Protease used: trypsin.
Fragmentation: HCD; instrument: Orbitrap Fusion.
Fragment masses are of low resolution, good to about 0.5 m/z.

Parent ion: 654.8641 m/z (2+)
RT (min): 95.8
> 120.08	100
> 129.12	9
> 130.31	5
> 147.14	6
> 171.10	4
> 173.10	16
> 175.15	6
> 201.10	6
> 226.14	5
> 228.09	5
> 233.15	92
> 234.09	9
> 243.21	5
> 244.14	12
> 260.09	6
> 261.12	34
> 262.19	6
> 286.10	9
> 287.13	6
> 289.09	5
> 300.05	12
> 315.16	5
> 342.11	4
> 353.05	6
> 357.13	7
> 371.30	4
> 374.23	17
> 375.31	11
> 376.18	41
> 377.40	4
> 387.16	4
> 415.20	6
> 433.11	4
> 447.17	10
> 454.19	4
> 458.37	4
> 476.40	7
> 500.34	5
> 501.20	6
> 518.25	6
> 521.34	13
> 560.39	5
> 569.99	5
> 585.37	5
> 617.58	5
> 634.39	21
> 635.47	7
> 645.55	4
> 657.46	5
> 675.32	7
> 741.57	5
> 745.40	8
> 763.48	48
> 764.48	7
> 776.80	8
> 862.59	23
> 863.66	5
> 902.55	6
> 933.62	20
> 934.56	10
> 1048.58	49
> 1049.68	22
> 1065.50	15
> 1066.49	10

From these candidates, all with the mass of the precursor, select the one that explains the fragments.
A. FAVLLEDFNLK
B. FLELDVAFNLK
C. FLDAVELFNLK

Option C: FLDAVELFNLK.

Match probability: 0.99
Fragment assignments: 129.12 y(1)-18 | 147.14 y(1) | 233.15 a(2) | 244.14 b(2)-17 | 260.09 y(2) | 261.12 b(2) | 357.13 y(3)-17 | 374.23 y(3) | 376.18 b(3) | 447.17 b(4) | 521.34 y(4) | 634.39 y(5) | 635.47 y(5) 13C | 657.46 b(6)-18 | 675.32 b(6) | 745.40 y(6)-18 | 763.48 y(6) | 764.48 y(6) 13C | 862.59 y(7) | 863.66 y(7) 13C | 933.62 y(8) | 934.56 y(8) 13C | 1048.58 y(9) | 1049.68 y(9) 13C